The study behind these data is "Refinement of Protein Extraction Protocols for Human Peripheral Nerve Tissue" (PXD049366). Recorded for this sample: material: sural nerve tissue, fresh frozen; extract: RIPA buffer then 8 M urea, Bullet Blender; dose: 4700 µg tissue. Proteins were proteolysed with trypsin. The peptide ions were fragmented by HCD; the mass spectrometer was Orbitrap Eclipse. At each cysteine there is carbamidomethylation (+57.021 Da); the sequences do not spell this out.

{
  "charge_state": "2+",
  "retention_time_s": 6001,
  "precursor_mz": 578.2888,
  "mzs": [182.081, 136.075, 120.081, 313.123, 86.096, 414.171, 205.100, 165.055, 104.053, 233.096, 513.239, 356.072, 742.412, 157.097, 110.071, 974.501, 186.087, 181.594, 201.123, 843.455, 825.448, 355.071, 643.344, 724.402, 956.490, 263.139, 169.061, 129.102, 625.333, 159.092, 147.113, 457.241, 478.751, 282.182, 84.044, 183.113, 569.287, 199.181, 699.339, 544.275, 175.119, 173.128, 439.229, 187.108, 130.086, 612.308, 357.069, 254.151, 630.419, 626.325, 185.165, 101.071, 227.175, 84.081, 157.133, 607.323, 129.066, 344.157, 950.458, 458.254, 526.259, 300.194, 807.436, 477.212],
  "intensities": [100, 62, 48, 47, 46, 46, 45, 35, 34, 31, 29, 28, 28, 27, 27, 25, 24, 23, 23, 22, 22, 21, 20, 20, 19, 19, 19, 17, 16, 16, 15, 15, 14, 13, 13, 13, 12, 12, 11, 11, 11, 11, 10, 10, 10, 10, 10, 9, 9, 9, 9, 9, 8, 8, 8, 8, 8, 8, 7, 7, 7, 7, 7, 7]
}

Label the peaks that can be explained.
182.081 y1, 313.123 y2, 414.171 y3, 513.239 y4, 612.308 y5, 699.339 y6, 186.087 b2, 344.157 b4, 457.241 b5, 544.275 b6, 643.344 b7, 742.412 b8, 843.455 b9, 974.501 b10, 169.061 b2-17, 439.229 b5-18, 526.259 b6-18, 625.333 b7-18, 724.402 b8-18, 825.448 b9-18, 956.490 b10-18, 569.287 parent-18(2+), 173.128 internal LS-28, 183.113 internal LS-18, 187.108 internal SV, 201.123 internal LS, 205.100 internal TM-28, 233.096 internal TM, 282.182 internal LSV-18, 300.194 internal LSV, 84.044 Q-17 immonium, 86.096 L/I immonium, 101.071 Q immonium, 104.053 M immonium, 136.075 Y immonium

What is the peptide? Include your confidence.
GQGTLSVVTMY, very strong, 99%